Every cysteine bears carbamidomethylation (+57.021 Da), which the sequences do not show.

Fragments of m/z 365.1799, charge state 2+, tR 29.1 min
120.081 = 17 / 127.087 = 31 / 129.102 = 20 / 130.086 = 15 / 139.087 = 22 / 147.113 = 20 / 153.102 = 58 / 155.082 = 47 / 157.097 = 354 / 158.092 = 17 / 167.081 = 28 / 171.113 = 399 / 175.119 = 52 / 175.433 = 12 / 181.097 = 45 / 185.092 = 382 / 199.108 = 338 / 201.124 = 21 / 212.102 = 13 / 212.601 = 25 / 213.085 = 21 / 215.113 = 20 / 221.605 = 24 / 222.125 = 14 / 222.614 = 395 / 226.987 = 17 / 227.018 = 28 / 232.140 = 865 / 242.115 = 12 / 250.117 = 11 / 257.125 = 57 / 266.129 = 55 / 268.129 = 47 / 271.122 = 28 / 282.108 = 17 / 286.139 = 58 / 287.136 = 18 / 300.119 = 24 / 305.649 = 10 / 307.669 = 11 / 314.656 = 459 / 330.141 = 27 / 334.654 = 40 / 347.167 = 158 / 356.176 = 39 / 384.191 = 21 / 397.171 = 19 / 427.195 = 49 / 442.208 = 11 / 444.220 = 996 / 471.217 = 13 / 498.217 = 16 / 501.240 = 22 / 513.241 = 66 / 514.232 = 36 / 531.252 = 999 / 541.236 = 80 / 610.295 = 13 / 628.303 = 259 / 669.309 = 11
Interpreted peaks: 175.119 = y_1, 232.140 = y_2, 347.167 = y_3, 444.220 = y_4, 222.614 = y_4++, 531.252 = y_5, 266.129 = y_5++, 628.303 = y_6, 314.656 = y_6++, 199.108 = b_2, 286.139 = b_3, 498.217 = b_5, 158.092 = y_1-NH3, 215.113 = y_2-NH3, 330.141 = y_3-NH3, 427.195 = y_4-NH3, 513.241 = y_5-H2O, 257.125 = y_5-H2O++, 610.295 = y_6-H2O, 305.649 = y_6-H2O++, 181.097 = b_2-H2O, 268.129 = b_3-H2O, 171.113 = a_2, 356.176 = parent-H2O++, 157.097 = int. PS-CO, 167.081 = int. PS-H2O, 185.092 = int. PS, 213.085 = int. PD, 282.108 = int. SPD-H2O, 300.119 = int. SPD, 397.171 = int. PSPD
Ranking:
1. TPSPDGR - 99%
Formula: C29H48N10O12 | Precursor mass error: -0.1 ppm | Bond coverage: 6 of 6 | Observed mass: 728.345 Da | Termini: one end was not made by the enzyme

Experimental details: This one is from Homo sapiens. Digestion: trypsin. Spectra were acquired by HCD fragmentation; the instrument was Orbitrap Exploris 480.